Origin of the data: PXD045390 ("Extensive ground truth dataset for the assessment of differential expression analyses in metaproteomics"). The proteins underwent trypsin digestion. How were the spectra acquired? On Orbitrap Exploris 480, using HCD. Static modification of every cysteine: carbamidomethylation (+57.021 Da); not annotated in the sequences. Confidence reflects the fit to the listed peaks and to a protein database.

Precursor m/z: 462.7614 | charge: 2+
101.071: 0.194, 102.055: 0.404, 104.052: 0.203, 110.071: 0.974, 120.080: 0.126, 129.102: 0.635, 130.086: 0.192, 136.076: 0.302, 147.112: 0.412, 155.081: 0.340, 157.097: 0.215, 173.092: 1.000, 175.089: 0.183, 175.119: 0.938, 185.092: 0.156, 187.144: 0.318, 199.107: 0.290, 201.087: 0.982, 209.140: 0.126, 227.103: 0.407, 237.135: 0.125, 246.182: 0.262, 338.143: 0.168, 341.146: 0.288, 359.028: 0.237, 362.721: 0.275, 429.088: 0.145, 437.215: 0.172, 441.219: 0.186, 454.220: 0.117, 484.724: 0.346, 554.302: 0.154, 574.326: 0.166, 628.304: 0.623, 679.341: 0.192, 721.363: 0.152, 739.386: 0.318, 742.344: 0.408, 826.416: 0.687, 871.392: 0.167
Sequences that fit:
1. AEHVIEVK, almost certain
Molecular formula: C41H69N11O13; Explained intensity: 42%; Stretches of unproven order: A1-E2, I5-E6
Explained peaks: y1 (147.112); y2 (246.182); y6²⁺ (362.721); b2 (201.087); b3 (338.143); b4 (437.215); b6 (679.341); y1-H2O (129.102); y1-NH3 (130.086); a2 (173.092); Imm-E (102.055); Imm-H (110.071)